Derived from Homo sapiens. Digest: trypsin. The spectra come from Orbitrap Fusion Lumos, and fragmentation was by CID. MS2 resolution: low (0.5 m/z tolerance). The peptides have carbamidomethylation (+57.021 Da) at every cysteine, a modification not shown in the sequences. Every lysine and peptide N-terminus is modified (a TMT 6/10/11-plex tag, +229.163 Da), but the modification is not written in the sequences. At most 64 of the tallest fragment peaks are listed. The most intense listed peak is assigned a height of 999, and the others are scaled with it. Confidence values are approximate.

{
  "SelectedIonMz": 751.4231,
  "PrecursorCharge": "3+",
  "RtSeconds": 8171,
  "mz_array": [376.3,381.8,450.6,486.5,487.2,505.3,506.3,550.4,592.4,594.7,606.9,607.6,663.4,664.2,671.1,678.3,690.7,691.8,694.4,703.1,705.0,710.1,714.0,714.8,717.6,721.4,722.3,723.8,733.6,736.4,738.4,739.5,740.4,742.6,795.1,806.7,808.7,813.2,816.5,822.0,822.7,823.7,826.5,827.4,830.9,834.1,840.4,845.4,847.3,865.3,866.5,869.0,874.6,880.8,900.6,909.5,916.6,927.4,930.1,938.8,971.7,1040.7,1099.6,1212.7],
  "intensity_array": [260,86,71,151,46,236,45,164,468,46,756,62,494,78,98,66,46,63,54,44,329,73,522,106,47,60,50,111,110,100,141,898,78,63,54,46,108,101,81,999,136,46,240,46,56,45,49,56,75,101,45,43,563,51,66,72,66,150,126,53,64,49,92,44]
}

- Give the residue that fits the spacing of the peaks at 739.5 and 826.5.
  The gap comes to 87.0. The residue that fits is serine (S), residue mass 87.0.

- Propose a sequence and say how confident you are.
  QIQTEAAQLLTSFSEK - 99%

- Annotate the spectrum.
  822.0: b13-H2O^2
739.5: y4
606.9: b9^2
874.6: b14^2
714.0: b11^2
663.4: b10^2
592.4: y3
705.0: b11-H2O^2
376.3: y1
826.5: y5
505.3: y2
550.4: b8^2
486.5: b7^2
927.4: y6
930.1: b15-H2O^2
1099.6: b8
740.4: y4+i
909.5: y6-H2O
900.6: b6
971.7: b7
721.4: y4-H2O
830.9: b13^2
1040.7: y7
506.3: y2+i
1212.7: b9

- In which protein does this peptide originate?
  Regulator of microtubule dynamics protein 1 (RMDN1, Q96DB5), residues 298 to 313.

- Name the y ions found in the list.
  y1, y2, y3, y4, y5, y6 and y7.